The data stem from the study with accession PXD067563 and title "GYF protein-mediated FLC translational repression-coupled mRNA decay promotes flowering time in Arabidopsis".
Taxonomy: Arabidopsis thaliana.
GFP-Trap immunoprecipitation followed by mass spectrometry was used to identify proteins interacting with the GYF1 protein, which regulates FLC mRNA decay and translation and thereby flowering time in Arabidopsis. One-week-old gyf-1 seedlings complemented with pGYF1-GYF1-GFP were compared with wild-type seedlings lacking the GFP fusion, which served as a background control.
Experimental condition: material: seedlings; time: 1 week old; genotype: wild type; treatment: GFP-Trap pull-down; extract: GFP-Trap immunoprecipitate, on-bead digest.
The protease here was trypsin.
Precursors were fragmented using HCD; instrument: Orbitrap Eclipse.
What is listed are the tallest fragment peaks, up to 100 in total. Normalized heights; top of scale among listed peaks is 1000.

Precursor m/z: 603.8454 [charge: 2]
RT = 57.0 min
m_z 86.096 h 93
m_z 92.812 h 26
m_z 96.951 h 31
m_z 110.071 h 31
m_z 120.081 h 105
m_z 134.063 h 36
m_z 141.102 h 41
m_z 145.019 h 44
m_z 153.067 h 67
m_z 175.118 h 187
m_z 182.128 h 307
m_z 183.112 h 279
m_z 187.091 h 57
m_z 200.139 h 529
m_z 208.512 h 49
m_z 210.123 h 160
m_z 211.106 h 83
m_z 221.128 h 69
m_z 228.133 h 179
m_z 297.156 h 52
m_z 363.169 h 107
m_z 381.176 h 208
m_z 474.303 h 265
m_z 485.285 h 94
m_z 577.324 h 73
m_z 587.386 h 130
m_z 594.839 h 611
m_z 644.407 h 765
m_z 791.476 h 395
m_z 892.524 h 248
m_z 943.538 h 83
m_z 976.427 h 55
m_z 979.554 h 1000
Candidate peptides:
1) QVSTFGLSLVR, 99%
Formula: C54H91N15O16
Monoisotopic mass: 1205.6768 Da
Precursor mass error: -0.5 ppm
Cleavages seen: 7 of 10
Precursor neutral mass: 1205.676 Da
Order taken from the database: Q1-V2, S8-V10
Peak annotations: 979.554: y9, 644.407: y6, 594.839: precursor-H2O++, 200.139: a2, 791.476: y7, 474.303: y4, 892.524: y8, 175.118: y1, 228.133: b2, 210.123: b2-H2O, 587.386: y5, 120.081: imm(F), 86.096: imm(L/I), 211.106: b2-NH3, 297.156: b3-H2O